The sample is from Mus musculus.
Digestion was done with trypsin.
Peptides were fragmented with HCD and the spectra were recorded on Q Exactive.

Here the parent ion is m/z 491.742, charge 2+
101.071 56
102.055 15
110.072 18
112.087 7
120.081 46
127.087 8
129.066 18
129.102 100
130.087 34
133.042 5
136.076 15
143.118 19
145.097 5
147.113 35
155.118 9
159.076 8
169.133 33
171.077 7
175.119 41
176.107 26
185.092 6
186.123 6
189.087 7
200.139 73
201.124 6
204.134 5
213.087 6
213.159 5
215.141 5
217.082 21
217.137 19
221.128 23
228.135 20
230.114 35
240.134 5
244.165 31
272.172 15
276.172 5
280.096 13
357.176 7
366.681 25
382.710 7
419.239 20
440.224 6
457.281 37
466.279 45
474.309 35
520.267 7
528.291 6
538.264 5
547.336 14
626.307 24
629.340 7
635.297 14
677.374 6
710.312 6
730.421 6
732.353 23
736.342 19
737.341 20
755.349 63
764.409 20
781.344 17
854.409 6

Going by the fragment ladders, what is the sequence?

The precursor is at m/z 491.742, its charge is 2+, and its neutral mass is 981.469 Da.

y series, read from the C-terminus, beginning at water plus a proton (19.018):
y1 175.119: +156.101 = R
y2 272.172: +97.053 = P
y4 466.279: +194.107 = maybe P + P
y5 626.307: +160.028 = C(+57.02)
y6 755.349: +129.042 = E
Subtract the last y ion from the whole peptide (MH+): 227.13 = a gap consistent with A + R, or L/I + N, or Q + V

Series: b; read from: N-terminus; start: a proton (1.007):
b1 129.066: +128.059 = A with the terminal +57.02
b2 228.135: +99.069 = V
b3 357.176: +129.041 = E

So far the sequence reads [Carbamidomethyl]-AVEC[Carbamidomethyl][194.107]PR, with masses in place of the unread parts.

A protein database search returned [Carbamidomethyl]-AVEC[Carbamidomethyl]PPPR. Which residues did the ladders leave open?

Gap 194.107 -> PP (194.106)
Peptide mass: 981.470 Da (calculated).

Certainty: very likely, 85%
Peak annotations: 200.139 = a2+, 755.349 = y6+, 101.071 = a1+, 466.279 = y4+, 175.119 = y1+, 626.307 = y5+, 228.135 = b2+, 737.341 = y6-H2O+, 129.066 = b1+, 272.172 = y2+, 102.055 = immonium E, 112.087 = immonium R-NH3, 357.176 = b3+, 133.042 = immonium C(cam)